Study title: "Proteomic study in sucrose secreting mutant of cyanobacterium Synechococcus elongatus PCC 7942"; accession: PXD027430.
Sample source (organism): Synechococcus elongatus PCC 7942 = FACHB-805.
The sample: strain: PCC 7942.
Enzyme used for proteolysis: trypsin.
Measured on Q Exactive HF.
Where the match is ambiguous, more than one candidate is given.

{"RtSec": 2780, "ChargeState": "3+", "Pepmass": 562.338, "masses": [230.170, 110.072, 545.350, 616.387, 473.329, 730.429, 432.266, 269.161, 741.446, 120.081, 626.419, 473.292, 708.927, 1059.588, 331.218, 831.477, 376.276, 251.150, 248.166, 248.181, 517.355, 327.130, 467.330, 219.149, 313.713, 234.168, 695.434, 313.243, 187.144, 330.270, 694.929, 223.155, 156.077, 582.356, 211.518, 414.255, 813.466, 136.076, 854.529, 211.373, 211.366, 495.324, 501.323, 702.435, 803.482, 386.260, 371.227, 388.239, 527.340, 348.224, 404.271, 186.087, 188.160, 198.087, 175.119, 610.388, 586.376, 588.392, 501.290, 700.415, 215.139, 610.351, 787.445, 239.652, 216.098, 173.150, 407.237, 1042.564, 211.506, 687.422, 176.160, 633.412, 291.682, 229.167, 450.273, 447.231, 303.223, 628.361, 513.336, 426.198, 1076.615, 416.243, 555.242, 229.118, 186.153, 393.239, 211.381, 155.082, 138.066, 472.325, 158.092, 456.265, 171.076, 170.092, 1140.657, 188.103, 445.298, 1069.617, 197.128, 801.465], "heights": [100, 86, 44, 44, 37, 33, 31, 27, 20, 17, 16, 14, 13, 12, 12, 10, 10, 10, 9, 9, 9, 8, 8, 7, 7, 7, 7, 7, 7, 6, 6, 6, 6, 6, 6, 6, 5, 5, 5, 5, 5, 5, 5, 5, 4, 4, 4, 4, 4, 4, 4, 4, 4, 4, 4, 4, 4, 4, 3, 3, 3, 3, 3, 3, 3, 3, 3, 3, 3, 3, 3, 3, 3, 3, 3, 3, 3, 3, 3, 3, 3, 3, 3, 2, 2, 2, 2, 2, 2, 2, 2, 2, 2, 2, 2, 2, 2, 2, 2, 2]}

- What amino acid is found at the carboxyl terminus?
  Leucine or isoleucine, L/I.

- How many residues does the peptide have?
  11 residues.

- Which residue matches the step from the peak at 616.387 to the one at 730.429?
  Gap: 114.042 | Match: asparagine (N) | Residue mass: 114.043

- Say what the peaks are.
  269.16 = y(2)+ +HL | 626.42 = y(3)+ +K[TMT6plex] | 313.71 = y(3)++ | 741.45 = y(4)+ +D | 371.23 = y(4)++ | 854.53 = y(5)+ +L | 1069.62 = y(7)+ +NT | 1140.66 = y(8)+ +A | 331.22 = b(1)+ +[TMT6plex]-T | 432.27 = b(2)+ +T | 545.35 = b(3)+ +L | 616.39 = b(4)+ +A | 730.43 = b(5)+ +N | 831.48 = b(6)+ +T | 1059.59 = b(8)+ +LD | 708.93 = b(9)++ +K[TMT6plex] | 251.15 = y(2)-H2O+ | 414.26 = b(2)-H2O+ | 527.34 = b(3)-H2O+ | 813.47 = b(6)-H2O+ | 1042.56 = b(8)-NH3+ | 700.42 = b(9)-NH3++ | 303.22 = a(1)+ | 404.27 = a(2)+ | 517.36 = a(3)+ | 588.39 = a(4)+ | 702.44 = a(5)+ | 803.48 = a(6)+ | 158.09 = internal AN-CO | 186.09 = internal AN | 187.14 = internal TL-CO | 188.10 = internal NT-CO | 197.13 = internal TL-H2O | 198.09 = internal NT-H2O | 215.14 = internal TL | 216.10 = internal NT | 229.12 = internal LD | 445.30 = internal DK[TMT6plex]-CO | 467.33 = internal K[TMT6plex]H-CO | 473.29 = internal DK[TMT6plex] | 495.32 = internal K[TMT6plex]H | 586.38 = internal LDK[TMT6plex] | 610.35 = internal DK[TMT6plex]H | 687.42 = internal TLDK[TMT6plex] | 110.07 = immonium H | 230.17 = whole tag

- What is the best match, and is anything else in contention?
  [TMT6plex]-TTLANTLDK[TMT6plex]HL, 99%

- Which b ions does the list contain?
  b1, b2, b3, b4, b5, b6, b8 and b9.